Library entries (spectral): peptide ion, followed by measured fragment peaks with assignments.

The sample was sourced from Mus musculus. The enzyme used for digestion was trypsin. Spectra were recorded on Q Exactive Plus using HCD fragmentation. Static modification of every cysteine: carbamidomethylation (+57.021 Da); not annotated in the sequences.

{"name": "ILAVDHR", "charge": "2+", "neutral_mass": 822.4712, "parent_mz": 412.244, "peak_mz": [60.045, 69.070, 70.066, 72.081, 74.060, 84.045, 84.081, 86.097, 87.055, 88.040, 101.071, 102.055, 104.053, 110.071, 112.087, 115.086, 120.081, 127.087, 129.102, 130.086, 136.075, 143.117, 146.063, 147.112, 157.133, 158.092, 159.091, 159.113, 170.092, 175.119, 185.092, 185.128, 199.180, 200.139, 201.123, 219.148, 227.175, 231.080, 247.143, 249.123, 249.159, 276.166, 278.143, 288.117, 290.145, 294.165, 299.161, 312.177, 335.149, 347.203, 355.700, 405.171, 427.204, 429.189, 448.250, 512.293, 521.211, 526.269, 559.282, 565.346, 577.292, 597.308, 710.393, 724.359], "intensity": [2, 3, 20, 50, 10, 12, 15, 100, 4, 3, 5, 8, 4, 8, 3, 2, 36, 3, 11, 7, 16, 7, 4, 8, 7, 3, 5, 2, 4, 22, 3, 3, 29, 3, 3, 23, 11, 2, 6, 2, 3, 2, 3, 4, 6, 4, 4, 42, 3, 3, 3, 3, 3, 2, 13, 2, 3, 5, 5, 3, 23, 23, 5, 9], "label": ["", "", "", "imm(V)", "", "", "", "imm(L/I)", "", "imm(D)", "", "", "", "imm(H)", "imm(R-NH3)", "", "", "", "", "", "", "", "", "", "internal LA-CO", "y1-NH3", "", "", "", "y1", "", "internal LA", "a2", "", "", "", "b2", "", "", "", "", "", "", "", "", "y2-H2O", "y5++", "y2", "", "", "y6++", "", "y3", "", "", "", "", "y4", "", "", "", "y5", "y6", ""]}
How sure: 0.99